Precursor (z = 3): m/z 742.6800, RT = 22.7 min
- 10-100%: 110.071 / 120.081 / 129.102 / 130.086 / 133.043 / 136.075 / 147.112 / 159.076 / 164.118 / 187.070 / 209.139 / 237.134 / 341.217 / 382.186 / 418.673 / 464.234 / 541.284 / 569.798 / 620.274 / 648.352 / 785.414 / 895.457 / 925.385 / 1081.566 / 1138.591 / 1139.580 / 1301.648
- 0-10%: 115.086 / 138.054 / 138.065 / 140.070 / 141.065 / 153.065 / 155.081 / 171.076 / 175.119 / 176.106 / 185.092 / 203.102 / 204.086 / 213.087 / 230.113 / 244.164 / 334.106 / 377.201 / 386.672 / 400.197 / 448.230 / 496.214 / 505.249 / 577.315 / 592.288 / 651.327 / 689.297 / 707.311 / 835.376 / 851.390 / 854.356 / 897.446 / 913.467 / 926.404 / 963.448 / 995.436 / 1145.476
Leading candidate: HVYGYSM(ox)AYGPAQHAISTEK
Posterior probability: 0.99
Modifications: oxidation on M7; Calculated mass: 2225.0212 Da; Precursor error: -1.3 ppm; Explained intensity: 76%; Backbone bonds with an ion: 15 of 19; Source protein: 14 kDa phosphohistidine phosphatase (PHPT1, Q9NRX4); Location: 89-108
Fragment ions:
m/z 110.07: H immonium
m/z 129.10: y1-H2O
m/z 130.09: y1-NH3
m/z 136.08: Y immonium
m/z 147.11: y1
m/z 155.08: int(GP)
m/z 209.14: a2
m/z 237.13: b2
m/z 377.20: y3
m/z 382.19: b3-H2O
m/z 400.20: b3
m/z 418.67: b7-H2O^2
m/z 448.23: y8-H2O^2
m/z 464.23: y4
m/z 505.25: int(PAQHA)
m/z 541.28: y10^2
m/z 569.80: y11^2
m/z 577.32: y5
m/z 592.29: a5
m/z 620.27: b5
m/z 648.35: y6
m/z 651.33: y12^2
m/z 689.30: b6-H2O
m/z 707.31: b6
m/z 785.41: y7
m/z 854.36: b7
m/z 895.46: y8-H2O
m/z 913.47: y8
m/z 925.39: b8
m/z 963.45: y18-CH4SO^2
m/z 995.44: y18^2
m/z 1081.57: y10
m/z 1138.59: y11
m/z 1145.48: b10
m/z 1301.65: y12

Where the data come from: Biological source: Homo sapiens. Sample details: material: urine; clinical group: healthy; extract: protein fraction (ultrafiltration retentate, digested); fraction: fraction 7-9; method: LC-MS/MS, Q Exactive. Dissociation method: HCD.